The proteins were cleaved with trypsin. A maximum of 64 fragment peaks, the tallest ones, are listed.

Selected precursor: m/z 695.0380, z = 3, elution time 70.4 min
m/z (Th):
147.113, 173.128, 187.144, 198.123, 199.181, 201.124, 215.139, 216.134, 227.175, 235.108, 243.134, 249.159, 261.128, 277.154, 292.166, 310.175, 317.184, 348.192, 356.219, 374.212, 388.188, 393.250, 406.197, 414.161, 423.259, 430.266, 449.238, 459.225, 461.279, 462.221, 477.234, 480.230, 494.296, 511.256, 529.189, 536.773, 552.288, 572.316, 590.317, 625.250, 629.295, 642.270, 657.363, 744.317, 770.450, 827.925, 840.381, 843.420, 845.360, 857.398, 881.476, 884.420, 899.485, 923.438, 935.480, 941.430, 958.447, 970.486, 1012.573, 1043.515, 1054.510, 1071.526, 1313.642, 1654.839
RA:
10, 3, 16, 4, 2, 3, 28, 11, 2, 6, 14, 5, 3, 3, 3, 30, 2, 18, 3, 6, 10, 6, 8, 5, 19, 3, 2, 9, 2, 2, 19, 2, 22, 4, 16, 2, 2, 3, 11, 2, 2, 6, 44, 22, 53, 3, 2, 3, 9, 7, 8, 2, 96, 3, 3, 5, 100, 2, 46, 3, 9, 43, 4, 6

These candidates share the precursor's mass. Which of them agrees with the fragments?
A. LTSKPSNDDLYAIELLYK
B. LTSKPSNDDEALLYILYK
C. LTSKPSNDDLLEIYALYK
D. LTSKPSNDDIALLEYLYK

Option C: LTSKPSNDDLLEIYALYK. Looking at matched b and y ions, we get 9 for A, 7 for B, 13 for C and 9 for D.

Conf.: very strong
Peaks accounted for: y1 147.11, a2 187.14, internal-SK-H2O 198.12, internal-LL-CO 199.18, b2 215.14, internal-SK 216.13, internal-LL 227.18, internal-YA 235.11, internal-LE 243.13, internal-IY-CO 249.16, internal-IY 277.15, y2-H2O 292.17, y2 310.18, internal-TSK 317.18, internal-IYA 348.19, internal-LLE 356.22, internal-EIY-H2O 388.19, internal-EIY 406.20, internal-PSND 414.16, y3 423.26, b4 430.27, internal-IYAL 461.28, internal-EIYA 477.23, y4 494.30, internal-YALY 511.26, internal-PSNDD 529.19, internal-PSNDDL 642.27, y5 657.36, y6 770.45, b8 843.42, y7-H2O 881.48, y7 899.49, b9-NH3 941.43, b9 958.45, y8 1012.57, b10-NH3 1054.51, b10 1071.53